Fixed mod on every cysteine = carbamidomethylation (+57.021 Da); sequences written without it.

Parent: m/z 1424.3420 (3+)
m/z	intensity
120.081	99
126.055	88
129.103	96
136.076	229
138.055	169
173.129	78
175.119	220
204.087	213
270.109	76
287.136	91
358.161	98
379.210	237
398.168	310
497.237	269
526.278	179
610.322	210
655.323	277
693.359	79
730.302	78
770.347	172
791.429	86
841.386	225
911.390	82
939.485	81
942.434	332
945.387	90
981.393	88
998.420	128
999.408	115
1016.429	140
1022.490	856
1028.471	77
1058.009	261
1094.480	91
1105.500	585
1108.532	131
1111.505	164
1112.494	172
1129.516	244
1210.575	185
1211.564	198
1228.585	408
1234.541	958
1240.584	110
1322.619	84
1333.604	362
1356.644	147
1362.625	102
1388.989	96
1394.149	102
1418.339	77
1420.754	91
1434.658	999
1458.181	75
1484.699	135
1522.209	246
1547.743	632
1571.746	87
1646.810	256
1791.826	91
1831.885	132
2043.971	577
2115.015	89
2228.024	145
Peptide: TVGDNQDNTALVQQGSYTYTAPDGQVITVEYTADEFGFR
Conf.: almost certain
Theoretical neutral mass: 4269.9615 Da; Precursor mass error: +10.0 ppm; Cleavages seen: 25 of 38; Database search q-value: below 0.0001; Species: Bombyx mori; Precursor neutral mass: 4270.004 Da; Residues whose order the peaks leave open: T1-D7, N8-T9, G15-Y17, T18-Y19, P22-D23, G24-Q25, G37-F38
Peaks accounted for:
y1	175.119
y3	379.210
y4	526.278
y5	655.323
y6	770.347
y7	841.386
y8	942.434
y9	1105.500
y10	1234.541
y11	1333.604
y12	1434.658
y13	1547.743
y14	1646.810
y16	1831.885
y18	2043.971
y18^2	1022.490
y19	2115.015
y19^2	1058.009
y20^2	1108.532
y22^2	1240.584
y25^2	1394.149
y26^2	1458.181
y27^2	1522.209
y28^2	1571.746
b7	730.302
b9	945.387
b10	1016.429
b11	1129.516
b12	1228.585
b13	1356.644
b14	1484.699
b17	1791.826
b21	2228.024
b10-18	998.420
b10-17	999.408
b11-18	1111.505
b11-17	1112.494
b12-18	1210.575
b12-17	1211.564
a2	173.129
precursor-18^3	1418.339
PDG internal	270.109
NTA internal	287.136
PDGQ internal	398.168
PDGQV internal	497.237
PDGQVI internal	610.322
imm F	120.081
imm Y	136.076

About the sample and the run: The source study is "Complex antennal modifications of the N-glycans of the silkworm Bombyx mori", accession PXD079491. Species: Bombyx mori. Conditions of this sample: extract: HILIC glycopeptide enrichment, trypsin in-solution digest. The proteins had been digested by trypsin. Acquisition: HCD on Q Exactive HF.